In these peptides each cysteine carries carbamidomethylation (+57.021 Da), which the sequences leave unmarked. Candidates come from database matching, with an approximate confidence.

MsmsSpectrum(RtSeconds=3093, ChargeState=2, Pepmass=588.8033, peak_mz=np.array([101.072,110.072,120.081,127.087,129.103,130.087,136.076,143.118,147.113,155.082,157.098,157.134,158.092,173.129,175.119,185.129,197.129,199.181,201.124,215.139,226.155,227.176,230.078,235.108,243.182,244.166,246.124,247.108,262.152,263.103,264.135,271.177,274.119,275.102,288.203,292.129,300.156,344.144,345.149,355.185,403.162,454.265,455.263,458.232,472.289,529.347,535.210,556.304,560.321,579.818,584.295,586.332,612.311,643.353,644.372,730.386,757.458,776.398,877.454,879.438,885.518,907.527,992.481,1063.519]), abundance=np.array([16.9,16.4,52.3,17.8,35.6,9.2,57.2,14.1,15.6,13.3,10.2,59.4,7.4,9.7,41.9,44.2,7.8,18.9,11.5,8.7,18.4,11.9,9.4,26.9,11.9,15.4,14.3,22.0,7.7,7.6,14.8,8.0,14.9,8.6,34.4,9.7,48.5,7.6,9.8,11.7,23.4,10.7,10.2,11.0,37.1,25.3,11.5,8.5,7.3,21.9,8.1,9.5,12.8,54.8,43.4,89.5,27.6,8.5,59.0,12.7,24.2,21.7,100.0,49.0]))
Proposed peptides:
* IADFSGNPLSR	0.99
PTMs: none | Chemical formula: C51H81N15O17 | Calculated monoisotopic mass: 1175.5935 Da | Precursor error: -1.2 ppm | Intensity explained: 51% | Cleavages seen: 9 of 10 | Protein match: Protein scribble homolog (SCRIB, Q14160) | Residues: 109-119 | Protein's organism: Homo sapiens | Residues whose order the peaks leave open: P8-L9
Fragment assignments: y1 = 175.119; y2 = 262.152; y4 = 472.289; y5 = 586.332; y6 = 643.353; y7 = 730.386; y8 = 877.454; y9 = 992.481; y10 = 1063.519; b2 = 185.129; b3 = 300.156; y1-NH3 = 158.092; y4-NH3 = 455.263; a2 = 157.134; internal-LS-CO = 173.129; internal-LS = 201.124; internal-FS = 235.108; internal-DF = 263.103; internal-FSG-H2O = 274.119; internal-FSG = 292.129; Imm-F = 120.081

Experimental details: The sample comes from Homo sapiens. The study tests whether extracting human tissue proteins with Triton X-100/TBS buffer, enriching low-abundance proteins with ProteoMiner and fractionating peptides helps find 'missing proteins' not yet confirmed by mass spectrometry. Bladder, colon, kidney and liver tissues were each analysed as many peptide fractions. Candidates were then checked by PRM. Recorded for this sample: material: bladder tissue; method: LC-MS/MS, Q Exactive HF. Fragmentation used: HCD.